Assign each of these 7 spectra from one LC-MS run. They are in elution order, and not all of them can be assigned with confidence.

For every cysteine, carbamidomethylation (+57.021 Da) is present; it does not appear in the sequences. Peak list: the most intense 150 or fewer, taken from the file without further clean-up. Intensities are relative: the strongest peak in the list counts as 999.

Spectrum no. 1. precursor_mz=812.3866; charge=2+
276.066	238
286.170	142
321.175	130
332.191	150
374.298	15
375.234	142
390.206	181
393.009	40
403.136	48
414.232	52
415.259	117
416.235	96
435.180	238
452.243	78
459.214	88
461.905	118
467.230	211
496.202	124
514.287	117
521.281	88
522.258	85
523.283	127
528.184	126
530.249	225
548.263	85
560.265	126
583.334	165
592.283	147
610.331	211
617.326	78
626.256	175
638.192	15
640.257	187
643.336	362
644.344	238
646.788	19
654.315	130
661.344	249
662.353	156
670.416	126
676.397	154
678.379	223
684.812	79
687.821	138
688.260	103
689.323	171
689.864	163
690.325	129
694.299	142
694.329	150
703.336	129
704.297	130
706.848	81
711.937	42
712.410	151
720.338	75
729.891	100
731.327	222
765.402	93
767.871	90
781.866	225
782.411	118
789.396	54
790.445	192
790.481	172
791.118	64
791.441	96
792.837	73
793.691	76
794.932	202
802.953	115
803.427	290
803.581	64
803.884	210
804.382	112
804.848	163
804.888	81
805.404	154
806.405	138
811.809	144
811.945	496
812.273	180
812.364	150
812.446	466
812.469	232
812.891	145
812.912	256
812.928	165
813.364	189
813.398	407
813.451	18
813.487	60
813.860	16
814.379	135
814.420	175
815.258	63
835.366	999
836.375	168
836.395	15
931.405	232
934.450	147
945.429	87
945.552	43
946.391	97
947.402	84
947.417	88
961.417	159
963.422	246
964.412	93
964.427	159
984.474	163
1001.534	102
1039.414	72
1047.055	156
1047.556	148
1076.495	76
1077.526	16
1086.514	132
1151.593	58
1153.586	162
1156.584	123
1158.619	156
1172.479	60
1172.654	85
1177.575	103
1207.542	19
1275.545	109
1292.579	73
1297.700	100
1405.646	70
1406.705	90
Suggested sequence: AFLDTLQN[Deamidated]QAEASSK
Chance of being right: 90%
Other contenders: AFLDTLQNQ[Deamidated]AEASSK, probability 5%
The doubt is over which residue is modified.
Explained peaks for the first candidate: 321.18: y3 | 332.19: b3 | 530.25: y10-NH3 2+ | 548.26: b5 | 592.28: y6 | 643.34: b6-H2O | 644.34: b6-H2O M+1 | 646.79: y12 2+ | 661.34: b6 | 662.35: b6 M+1 | 694.33: y13-H2O 2+ | 703.34: y13 2+ | 720.34: y7 | 767.87: y14-H2O 2+ | 789.40: b7 | 835.37: y8 | 836.38: y8 M+1 | 946.39: y9-NH3 | 947.40: y9-NH3 M+1 | 963.42: y9 | 964.43: y9 M+1 | 1076.50: y10 | 1275.55: y12-NH3 | 1292.58: y12 | 1405.65: y13

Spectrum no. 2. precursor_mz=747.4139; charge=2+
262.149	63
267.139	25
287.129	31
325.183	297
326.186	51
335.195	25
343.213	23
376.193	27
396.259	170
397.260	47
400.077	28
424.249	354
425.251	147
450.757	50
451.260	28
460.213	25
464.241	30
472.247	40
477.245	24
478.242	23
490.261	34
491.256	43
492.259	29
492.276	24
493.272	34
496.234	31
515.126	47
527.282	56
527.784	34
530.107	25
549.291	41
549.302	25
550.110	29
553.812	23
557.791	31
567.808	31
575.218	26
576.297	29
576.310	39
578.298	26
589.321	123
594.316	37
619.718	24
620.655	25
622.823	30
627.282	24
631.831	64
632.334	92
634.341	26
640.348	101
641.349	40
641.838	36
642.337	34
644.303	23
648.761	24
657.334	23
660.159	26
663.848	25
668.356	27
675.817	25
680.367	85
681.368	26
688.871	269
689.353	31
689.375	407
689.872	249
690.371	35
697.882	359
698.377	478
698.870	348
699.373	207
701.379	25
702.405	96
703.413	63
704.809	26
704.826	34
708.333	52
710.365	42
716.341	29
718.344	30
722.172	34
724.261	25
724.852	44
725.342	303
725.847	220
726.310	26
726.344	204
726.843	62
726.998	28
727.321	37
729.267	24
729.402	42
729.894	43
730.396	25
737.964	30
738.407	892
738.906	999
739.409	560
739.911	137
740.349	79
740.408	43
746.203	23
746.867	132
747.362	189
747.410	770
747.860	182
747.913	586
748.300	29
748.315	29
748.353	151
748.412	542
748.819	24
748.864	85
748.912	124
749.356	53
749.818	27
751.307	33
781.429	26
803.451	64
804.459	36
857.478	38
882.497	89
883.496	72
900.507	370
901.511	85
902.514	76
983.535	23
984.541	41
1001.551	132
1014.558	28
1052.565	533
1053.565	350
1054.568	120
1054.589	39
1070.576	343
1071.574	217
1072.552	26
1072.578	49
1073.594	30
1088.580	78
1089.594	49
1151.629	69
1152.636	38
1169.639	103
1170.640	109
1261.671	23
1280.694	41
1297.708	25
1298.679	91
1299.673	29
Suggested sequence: VPQVS[Dehydrated]TPTLVEVSR
Chance of being right: 90%
Explained peaks: 262.15: y2 | 325.18: b3 | 326.19: b3 M+1 | 343.21: y3-H2O | 396.26: a4 | 397.26: a4 M+1 | 424.25: b4 | 425.25: b4 M+1 | 450.76: y8 2+ | 451.26: y8 2+ M+1 | 472.25: y4-H2O | 490.26: y4 | 492.28: y9-H2O 2+ | 493.27: b5 | 527.28: y10-NH3 2+ | 527.78: y10-NH3 2+ M+1 | 576.31: b6-H2O | 589.32: y5 | 594.32: b6 | 640.35: y12-H2O 2+ | 688.87: y13-H2O 2+ | 689.38: y13-NH3 2+ | 689.87: y13-NH3 2+ M+1 | 690.37: y13-NH3 2+ M+2 | 697.88: y13 2+ | 702.41: y6 | 703.41: y6 M+1 | 738.41: p-H2O 2+ | 738.91: p-NH3 2+ | 739.41: p-NH3 2+ M+1 | 739.91: p-NH3 2+ M+2 | 740.41: p-NH3 2+ M+3 | 747.41: p 2+ | 747.91: p 2+ M+1 | 803.45: y7 | 804.46: y7 M+1 | 882.50: y8-H2O | 883.50: y8-H2O M+1 | 900.51: y8 | 901.51: y8 M+1 | 902.51: y8 M+2 | 983.54: y9-H2O | 984.54: y9-NH3 | 1001.55: y9 | 1052.57: y10-H2O | 1053.57: y10-H2O M+1 | 1054.57: y10-H2O M+2 | 1070.58: y10 | 1071.57: y10 M+1 | 1072.58: y10 M+2 | 1151.63: y11-H2O | 1152.64: y11-H2O M+1 | 1169.64: y11 | 1170.64: y11 M+1 | 1280.69: y12-NH3 | 1297.71: y12

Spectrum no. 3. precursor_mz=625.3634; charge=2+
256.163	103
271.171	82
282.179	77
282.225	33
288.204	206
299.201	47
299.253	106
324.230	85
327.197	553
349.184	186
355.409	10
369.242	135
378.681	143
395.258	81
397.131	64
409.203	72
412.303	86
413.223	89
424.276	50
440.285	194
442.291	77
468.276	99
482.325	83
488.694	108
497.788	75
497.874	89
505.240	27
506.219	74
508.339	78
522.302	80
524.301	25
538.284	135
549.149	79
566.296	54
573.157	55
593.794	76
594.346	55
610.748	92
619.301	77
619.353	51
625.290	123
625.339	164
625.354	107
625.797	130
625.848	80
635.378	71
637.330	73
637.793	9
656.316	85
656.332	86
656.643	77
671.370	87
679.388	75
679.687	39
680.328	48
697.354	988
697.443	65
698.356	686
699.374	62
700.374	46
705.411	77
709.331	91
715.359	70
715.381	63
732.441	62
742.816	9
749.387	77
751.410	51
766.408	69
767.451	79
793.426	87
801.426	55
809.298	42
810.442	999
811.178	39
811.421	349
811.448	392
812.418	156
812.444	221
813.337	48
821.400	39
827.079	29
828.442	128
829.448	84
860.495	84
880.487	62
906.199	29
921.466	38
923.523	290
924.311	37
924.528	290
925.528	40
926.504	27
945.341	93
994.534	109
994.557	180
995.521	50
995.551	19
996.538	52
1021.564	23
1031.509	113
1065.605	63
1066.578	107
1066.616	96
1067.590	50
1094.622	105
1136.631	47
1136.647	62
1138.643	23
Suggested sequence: IAAAILNT[Dehydrated]PDLR
Chance of being right: 75%
Other contenders: IAAAILNTPD[Dehydrated]LR, probability 15%
The doubt is over which residue is modified.
Explained peaks for the first candidate: 256.16: b3 | 271.17: y2-NH3 | 288.20: y2 | 327.20: b4 | 349.18: y6 2+ | 409.20: internal-T[Dehydrated]PDL | 440.29: b5 | 497.79: y9 2+ | 524.30: y10-H2O 2+ | 566.30: y5-NH3 | 680.33: y6-NH3 | 697.35: y6 | 698.36: y6 M+1 | 732.44: b8-H2O | 793.43: y7-NH3 | 810.44: y7 | 811.45: y7 M+1 | 812.44: y7 M+2 | 923.52: y8 | 924.53: y8 M+1 | 925.53: y8 M+2 | 994.56: y9 | 1065.61: y10 | 1136.65: y11

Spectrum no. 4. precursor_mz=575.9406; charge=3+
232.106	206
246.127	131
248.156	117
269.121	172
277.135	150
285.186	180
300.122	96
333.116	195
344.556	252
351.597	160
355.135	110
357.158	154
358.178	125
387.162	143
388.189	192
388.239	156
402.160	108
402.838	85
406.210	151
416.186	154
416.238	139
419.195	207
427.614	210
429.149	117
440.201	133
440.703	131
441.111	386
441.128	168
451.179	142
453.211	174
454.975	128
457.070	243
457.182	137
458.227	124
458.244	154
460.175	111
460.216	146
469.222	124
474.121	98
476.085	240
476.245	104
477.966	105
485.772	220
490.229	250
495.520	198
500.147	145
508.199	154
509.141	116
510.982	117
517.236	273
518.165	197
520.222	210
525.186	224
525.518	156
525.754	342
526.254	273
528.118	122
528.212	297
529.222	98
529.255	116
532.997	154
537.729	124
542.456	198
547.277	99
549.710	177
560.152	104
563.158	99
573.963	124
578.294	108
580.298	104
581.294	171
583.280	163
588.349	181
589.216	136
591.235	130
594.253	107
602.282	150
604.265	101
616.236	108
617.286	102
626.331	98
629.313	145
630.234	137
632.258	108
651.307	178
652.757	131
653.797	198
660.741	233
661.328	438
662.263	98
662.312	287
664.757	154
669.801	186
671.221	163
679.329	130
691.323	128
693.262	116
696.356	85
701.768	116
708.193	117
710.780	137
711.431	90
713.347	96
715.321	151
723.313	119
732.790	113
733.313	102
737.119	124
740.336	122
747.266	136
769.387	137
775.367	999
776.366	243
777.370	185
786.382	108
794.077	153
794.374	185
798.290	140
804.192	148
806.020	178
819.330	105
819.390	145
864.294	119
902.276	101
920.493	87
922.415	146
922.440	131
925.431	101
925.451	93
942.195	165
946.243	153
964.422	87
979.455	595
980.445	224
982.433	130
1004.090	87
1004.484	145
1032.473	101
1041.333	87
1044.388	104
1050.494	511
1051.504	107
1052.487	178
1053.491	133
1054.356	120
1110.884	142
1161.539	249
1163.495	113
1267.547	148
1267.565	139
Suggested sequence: AAFGLSEAGFNT[Dehydrated]ACVTK
Chance of being right: 35%
Explained peaks: 248.16: y2 | 269.12: internal-NT[Dehydrated]A | 388.19: y7 2+ | 416.19: internal-FNT[Dehydrated]A | 429.15: internal-NT[Dehydrated]AC | 453.21: y8-NH3 2+ | 490.23: y9 2+ | 517.24: y10-NH3 2+ | 525.75: y10 2+ | 526.25: y10 2+ M+1 | 547.28: b6 | 578.29: y5 | 661.33: y6 | 775.37: y7 | 776.37: y7 M+1 | 777.37: y7 M+2 | 786.38: b9-H2O | 819.39: y16-NH3 2+ | 922.44: y8 | 979.46: y9 | 1032.47: y10-H2O | 1050.49: y10 | 1051.50: y10 M+1 | 1161.54: y11-H2O

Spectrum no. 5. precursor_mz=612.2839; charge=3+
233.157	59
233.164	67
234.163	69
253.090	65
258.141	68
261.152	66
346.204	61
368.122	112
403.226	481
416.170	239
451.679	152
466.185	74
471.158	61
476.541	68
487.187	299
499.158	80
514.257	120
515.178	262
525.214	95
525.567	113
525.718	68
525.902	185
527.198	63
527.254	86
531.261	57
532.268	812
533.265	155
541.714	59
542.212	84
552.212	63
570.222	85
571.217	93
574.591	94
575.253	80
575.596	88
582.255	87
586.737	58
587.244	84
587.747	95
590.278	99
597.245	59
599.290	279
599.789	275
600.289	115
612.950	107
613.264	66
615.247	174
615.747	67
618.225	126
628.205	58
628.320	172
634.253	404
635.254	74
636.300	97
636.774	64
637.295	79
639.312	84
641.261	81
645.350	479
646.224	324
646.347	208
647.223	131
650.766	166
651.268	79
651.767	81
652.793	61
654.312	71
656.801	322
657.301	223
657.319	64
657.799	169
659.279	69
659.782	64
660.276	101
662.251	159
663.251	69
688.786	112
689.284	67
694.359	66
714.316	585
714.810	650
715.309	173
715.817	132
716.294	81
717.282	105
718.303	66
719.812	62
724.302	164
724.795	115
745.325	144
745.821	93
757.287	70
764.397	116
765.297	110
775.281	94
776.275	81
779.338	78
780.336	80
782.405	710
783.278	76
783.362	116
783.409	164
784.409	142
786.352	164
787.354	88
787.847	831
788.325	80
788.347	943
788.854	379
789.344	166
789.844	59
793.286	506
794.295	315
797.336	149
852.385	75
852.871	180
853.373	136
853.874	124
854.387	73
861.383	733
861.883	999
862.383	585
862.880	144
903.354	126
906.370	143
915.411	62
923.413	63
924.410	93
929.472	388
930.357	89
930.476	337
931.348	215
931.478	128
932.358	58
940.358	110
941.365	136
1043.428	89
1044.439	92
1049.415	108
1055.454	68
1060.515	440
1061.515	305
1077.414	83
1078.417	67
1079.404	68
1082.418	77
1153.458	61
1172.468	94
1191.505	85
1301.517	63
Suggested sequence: IFFDDHMFHIEGAQK
Chance of being right: 99%
Explained peaks: 233.16: a2 | 258.14: y2-NH3 | 346.20: y3 | 403.23: y4 | 416.17: internal-HMF | 499.16: internal-DDHM | 514.26: y5-H2O | 525.57: y13 3+ | 525.90: y13 3+ M+1 | 527.25: internal-FHIE | 532.27: y5 | 574.59: y14 3+ | 590.28: y10-H2O 2+ | 599.29: y10 2+ | 599.79: y10 2+ M+1 | 600.29: y10 2+ M+2 | 628.32: y6-NH3 | 645.35: y6 | 646.35: y6 M+1 | 656.80: y11 2+ | 657.30: y11 2+ M+1 | 657.80: y11 2+ M+2 | 714.32: y12 2+ | 745.33: b12 2+ | 745.82: b12 2+ M+1 | 764.40: y7-H2O | 779.34: y13-NH3 2+ | 782.41: y7 | 783.41: y7 M+1 | 784.41: y7 M+2 | 787.85: y13 2+ | 788.35: y13 2+ M+1 | 788.85: y13 2+ M+2 | 852.87: y14-NH3 2+ | 853.37: y14-NH3 2+ M+1 | 853.87: y14-NH3 2+ M+2 | 861.38: y14 2+ | 861.88: y14 2+ M+1 | 862.38: y14 2+ M+2 | 862.88: y14 2+ M+3 | 906.37: b7 | 929.47: y8 | 930.48: y8 M+1 | 931.48: y8 M+2 | 1060.52: y9 | 1061.52: y9 M+1

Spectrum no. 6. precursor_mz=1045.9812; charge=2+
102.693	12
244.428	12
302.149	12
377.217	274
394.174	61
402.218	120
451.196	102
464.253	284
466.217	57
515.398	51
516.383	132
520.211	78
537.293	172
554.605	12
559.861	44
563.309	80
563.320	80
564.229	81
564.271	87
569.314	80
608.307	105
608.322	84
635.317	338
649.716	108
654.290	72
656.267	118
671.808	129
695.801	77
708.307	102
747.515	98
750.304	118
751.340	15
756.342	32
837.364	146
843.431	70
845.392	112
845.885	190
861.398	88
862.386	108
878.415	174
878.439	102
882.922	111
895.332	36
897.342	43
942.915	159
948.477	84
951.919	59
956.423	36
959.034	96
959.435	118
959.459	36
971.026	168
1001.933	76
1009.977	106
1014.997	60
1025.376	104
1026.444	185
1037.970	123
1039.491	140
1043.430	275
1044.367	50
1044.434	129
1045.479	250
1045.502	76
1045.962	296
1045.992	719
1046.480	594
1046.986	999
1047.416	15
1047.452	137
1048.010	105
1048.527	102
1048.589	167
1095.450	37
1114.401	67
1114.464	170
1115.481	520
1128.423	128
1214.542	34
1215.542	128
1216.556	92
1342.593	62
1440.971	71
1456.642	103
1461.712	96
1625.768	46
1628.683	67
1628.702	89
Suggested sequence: unassigned

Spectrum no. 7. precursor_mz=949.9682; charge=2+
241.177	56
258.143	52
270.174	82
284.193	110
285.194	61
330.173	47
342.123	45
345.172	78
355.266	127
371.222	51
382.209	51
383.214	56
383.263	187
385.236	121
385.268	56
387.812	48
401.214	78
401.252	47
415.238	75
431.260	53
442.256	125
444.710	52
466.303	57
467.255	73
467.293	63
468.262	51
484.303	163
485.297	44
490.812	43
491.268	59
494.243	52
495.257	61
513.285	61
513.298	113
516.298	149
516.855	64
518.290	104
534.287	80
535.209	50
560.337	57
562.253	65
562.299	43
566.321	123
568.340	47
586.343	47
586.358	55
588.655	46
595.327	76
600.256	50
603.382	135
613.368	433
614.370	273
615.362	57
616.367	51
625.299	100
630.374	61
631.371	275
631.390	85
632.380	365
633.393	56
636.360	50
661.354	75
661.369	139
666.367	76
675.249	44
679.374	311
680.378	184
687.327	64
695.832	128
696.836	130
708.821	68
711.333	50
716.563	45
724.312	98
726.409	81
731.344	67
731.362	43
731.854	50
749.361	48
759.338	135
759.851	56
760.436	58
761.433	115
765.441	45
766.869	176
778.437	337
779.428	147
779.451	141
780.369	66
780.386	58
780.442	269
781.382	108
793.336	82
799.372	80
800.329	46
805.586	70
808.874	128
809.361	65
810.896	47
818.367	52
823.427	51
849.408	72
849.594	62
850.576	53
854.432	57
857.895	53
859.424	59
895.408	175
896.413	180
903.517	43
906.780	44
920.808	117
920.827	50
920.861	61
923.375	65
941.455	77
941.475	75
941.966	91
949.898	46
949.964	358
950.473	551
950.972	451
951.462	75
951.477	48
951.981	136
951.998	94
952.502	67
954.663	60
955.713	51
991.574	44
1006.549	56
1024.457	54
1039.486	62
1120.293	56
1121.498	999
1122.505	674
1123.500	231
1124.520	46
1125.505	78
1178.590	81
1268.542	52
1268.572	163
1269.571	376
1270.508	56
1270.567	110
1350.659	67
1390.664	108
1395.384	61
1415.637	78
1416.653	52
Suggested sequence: IAVVTFFPEN[Deamidated]GVSDFQK
Chance of being right: 98%
Explained peaks: 258.14: y2-NH3 | 284.19: b3 | 355.27: a4 | 383.26: b4 | 466.30: b5-H2O | 484.30: b5 | 495.26: internal-VTFF | 603.38: a6 | 613.37: b6-H2O | 614.37: b6-H2O M+1 | 631.39: b6 | 760.44: b7-H2O | 778.44: b7 | 780.39: y7 | 799.37: y14-H2O 2+ | 849.41: y15-NH3 2+ | 895.41: y8 | 896.41: y8 M+1 | 941.48: p-NH3 2+ | 1024.46: y9 | 1121.50: y10 | 1122.51: y10 M+1 | 1123.50: y10 M+2 | 1268.57: y11 | 1415.64: y12

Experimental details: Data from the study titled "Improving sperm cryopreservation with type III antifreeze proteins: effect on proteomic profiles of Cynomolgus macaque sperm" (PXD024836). Sample details: organism: Macaca fascicularis; material: sperm. enzyme=trypsin. MS used: timsTOF Pro.